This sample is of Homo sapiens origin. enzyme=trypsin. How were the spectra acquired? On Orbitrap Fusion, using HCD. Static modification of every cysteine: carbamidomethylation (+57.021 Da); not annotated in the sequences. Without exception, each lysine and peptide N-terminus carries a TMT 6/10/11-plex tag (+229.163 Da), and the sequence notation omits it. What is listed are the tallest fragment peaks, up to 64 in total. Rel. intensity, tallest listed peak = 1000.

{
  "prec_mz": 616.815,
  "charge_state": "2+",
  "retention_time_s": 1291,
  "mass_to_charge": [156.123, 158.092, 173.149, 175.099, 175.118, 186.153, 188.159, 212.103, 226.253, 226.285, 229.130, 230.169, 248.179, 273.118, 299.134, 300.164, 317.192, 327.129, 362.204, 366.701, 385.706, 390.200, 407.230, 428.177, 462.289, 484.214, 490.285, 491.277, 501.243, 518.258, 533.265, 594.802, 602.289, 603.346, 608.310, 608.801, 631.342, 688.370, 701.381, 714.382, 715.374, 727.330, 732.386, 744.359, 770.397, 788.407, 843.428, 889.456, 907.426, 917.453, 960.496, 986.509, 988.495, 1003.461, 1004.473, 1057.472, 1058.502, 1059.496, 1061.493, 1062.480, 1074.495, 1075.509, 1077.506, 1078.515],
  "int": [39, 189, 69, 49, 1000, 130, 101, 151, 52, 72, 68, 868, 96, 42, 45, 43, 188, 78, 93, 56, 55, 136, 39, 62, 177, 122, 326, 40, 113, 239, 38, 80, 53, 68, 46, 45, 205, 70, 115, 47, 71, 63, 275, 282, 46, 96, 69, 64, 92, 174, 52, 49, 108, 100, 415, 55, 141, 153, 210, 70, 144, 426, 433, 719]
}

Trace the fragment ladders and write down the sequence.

At charge 2+, a precursor m/z of 616.815 gives a neutral mass of 1231.615 Da.

From the C-terminus, the y series, with water plus one proton (19.018) as its origin:
y1 175.118: +156.100 = R
y 501.243: +326.125 = maybe Y + Y
y 602.289: +101.046 = T
y 715.374: +113.085 = L/I
y 843.428: +128.054 = Q
From the last y ion to the intact peptide (MH+): 389.19 = C(+57.02) with the terminal +229.16

b series read N-terminus first; origin at a proton (1.007):
b1 390.200: +389.193 = C(+57.02) with the terminal +229.16
b2 518.258: +128.058 = Q
b3 631.342: +113.084 = L/I
b4 732.386: +101.044 = T
b 1058.502: +326.116 = maybe Y + Y
The gap from the last b ion to the whole peptide (MH+, less water) is 156.11, which corresponds to R

Result: CQLT(326.116 Da)R, incomplete where a mass is shown. Read L as L or I.

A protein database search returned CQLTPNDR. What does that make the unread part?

326.116 = PND (calculated 326.123)
The whole peptide comes to 1231.618 Da, against 1231.615 measured.

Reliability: 99%
Labelled peaks: 158.092 -> y(1)-NH3, 175.118 -> y(1), 230.169 -> intact tag, 273.118 -> y(2)-NH3, 327.129 -> int. PND, 362.204 -> a(1), 390.200 -> b(1), 428.177 -> int. TPND, 484.214 -> y(4)-NH3, 501.243 -> y(4), 518.258 -> b(2), 602.289 -> y(5), 603.346 -> a(3), 608.310 -> parent-NH3(2+), 631.342 -> b(3), 714.382 -> b(4)-H2O, 715.374 -> y(6), 732.386 -> b(4), 843.428 -> y(7), 1058.502 -> b(7), 1059.496 -> b(7)+i